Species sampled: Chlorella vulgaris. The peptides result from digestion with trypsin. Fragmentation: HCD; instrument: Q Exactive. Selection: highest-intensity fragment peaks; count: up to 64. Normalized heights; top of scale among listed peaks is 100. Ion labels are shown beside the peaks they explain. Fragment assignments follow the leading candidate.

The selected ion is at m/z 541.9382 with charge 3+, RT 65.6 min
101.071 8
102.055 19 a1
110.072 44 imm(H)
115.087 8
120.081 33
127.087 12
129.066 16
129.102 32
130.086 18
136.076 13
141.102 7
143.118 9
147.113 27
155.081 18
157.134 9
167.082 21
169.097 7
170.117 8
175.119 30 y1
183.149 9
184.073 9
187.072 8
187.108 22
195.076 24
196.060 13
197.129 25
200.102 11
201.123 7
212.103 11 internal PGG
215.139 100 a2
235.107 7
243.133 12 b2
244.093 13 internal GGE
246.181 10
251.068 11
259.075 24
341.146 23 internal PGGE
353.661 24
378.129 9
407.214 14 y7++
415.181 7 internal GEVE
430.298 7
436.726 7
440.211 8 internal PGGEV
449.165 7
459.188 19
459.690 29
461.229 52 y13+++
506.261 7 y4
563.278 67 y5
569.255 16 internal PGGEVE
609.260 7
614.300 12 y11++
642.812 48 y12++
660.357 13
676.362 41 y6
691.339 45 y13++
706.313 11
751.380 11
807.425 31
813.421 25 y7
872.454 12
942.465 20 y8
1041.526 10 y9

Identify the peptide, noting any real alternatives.
EIPGGEVEHLGTTER (confidence 99%)